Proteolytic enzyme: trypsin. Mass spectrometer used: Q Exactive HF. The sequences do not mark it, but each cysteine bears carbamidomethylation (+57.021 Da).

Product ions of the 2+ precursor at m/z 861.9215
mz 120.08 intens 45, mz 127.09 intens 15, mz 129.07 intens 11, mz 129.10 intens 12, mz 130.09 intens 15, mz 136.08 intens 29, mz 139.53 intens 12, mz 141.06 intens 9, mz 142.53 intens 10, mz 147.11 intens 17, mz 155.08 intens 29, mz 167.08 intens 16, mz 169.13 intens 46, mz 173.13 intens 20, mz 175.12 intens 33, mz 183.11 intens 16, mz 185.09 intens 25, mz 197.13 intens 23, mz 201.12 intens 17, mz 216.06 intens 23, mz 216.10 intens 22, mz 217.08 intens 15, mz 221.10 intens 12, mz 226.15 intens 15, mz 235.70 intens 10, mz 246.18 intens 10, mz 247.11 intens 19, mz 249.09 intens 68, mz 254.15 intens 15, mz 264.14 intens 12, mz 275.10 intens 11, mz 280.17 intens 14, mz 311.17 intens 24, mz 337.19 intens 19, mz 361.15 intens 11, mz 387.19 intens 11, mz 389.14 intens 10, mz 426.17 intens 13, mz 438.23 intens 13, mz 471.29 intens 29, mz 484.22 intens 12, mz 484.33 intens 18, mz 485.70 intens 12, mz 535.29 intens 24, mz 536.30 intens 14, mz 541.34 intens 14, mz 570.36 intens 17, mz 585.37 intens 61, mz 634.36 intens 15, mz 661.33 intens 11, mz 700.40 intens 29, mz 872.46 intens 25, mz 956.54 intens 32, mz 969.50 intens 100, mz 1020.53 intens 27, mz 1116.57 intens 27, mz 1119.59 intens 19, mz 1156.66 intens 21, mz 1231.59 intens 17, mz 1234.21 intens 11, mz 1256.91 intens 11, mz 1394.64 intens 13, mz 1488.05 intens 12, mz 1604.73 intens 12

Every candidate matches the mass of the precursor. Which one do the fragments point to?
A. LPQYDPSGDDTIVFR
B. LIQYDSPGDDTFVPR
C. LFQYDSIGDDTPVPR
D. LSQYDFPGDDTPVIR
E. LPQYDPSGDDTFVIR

Candidate D, LSQYDFPGDDTPVIR.

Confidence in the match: 99%
Assigned peaks: 120.08: immonium F | 136.08: immonium Y | 173.13: a2 | 175.12: y1 | 183.11: b2-H2O | 201.12: b2 | 311.17: b3-H2O | 484.33: y4 | 585.37: y5 | 700.40: y6 | 872.46: y8 | 969.50: y9 | 1116.57: y10 | 1231.59: y11 | 1394.64: y12